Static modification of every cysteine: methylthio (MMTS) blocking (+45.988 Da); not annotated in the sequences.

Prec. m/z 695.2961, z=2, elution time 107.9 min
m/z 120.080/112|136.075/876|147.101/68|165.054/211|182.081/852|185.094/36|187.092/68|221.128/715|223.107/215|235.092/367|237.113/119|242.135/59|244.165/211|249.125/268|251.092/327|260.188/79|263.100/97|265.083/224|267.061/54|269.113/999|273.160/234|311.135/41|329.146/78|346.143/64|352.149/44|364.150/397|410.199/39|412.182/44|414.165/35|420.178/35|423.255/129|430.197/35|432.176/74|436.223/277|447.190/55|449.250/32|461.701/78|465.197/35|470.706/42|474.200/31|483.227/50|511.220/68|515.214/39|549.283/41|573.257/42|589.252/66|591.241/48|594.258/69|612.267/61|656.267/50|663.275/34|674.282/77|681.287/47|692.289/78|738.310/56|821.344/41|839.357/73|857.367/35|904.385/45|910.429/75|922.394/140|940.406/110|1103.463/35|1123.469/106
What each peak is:
- y_1, 182.081
- y_2, 269.113
- y_3, 432.176
- b_2, 249.125
- b_3, 364.150
- b_4, 511.220
- b_5, 612.267
- b_8, 857.367
- y_3-18, 414.165
- y_4-18, 515.214
- y_10-18, 1123.469
- b_3-18, 346.143
- b_5-18, 594.258
- b_6-18, 681.287
- b_7-18, 738.310
- b_8-18, 839.357
- b_9-18, 940.406
- b_10-18, 1103.463
- a_2, 221.128
- a_4, 483.227
- internal FD, 263.100
- internal TYS, 352.149
- F immonium, 120.080
- Y immonium, 136.075
Peptide: TFDFTSGTTYSY (firm)
Modifications: none | Elemental formula: C64H84N12O23 | Theoretical neutral mass: 1388.5772 Da | Mass error: +0.3 ppm | Matched intensity: 57% | Bonds covered: 8 of 11 | Protein: Sushi domain-containing protein (HPBE_LOCUS14078, A0A183FZB9) | Peptide ends: one end was not made by the enzyme | Stretches of unproven order: T1-F2, S6-T8

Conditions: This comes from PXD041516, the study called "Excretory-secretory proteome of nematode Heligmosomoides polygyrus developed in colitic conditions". The sample was sourced from Heligmosomoides polygyrus bakeri. Sample details: material: excretory-secretory products; time: L4 stage (6 days post infection). Cleaved with trypsin. Note that the instrument was LTQ Orbitrap Elite.